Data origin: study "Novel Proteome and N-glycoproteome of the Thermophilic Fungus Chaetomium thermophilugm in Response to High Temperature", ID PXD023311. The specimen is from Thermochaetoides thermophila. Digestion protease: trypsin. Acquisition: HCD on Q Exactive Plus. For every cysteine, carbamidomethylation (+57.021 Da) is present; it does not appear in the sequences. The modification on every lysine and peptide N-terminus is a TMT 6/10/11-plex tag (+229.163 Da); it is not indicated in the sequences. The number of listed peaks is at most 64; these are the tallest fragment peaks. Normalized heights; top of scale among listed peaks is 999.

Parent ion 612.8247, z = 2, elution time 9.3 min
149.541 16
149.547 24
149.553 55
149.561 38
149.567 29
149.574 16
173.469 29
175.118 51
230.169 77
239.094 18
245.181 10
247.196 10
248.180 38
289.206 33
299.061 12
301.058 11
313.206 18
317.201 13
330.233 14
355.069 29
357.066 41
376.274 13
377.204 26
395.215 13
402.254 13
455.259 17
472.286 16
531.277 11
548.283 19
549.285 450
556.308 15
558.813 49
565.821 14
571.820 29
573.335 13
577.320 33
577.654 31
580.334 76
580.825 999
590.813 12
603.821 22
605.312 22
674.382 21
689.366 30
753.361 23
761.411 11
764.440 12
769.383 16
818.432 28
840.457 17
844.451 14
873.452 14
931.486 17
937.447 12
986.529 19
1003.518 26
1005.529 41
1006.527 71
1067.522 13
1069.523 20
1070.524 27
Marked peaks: {"175.118": "y1", "472.286": "y4", "573.335": "y5", "674.382": "y6", "761.411": "y7", "317.201": "b1", "753.361": "b5", "937.447": "b7", "455.259": "y4-NH3", "556.308": "y5-NH3", "844.451": "y8-CH4SO", "689.366": "b5-CH4SO", "873.452": "b7-CH4SO", "986.529": "b8-CH4SO", "289.206": "a1", "580.825": "parent-CH4SO++", "603.821": "parent-H2O++", "230.169": "cleaved tag"}
Plausible peptides:
  SM(+15.99)STTPSIR: fairly high, 90%
Modifications: oxidation on M2
Calculated monoisotopic mass: 1223.6383 Da
Mass error: -2.8 ppm
Share of listed intensity explained: 48%
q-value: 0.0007
Precursor neutral mass: 1223.635 Da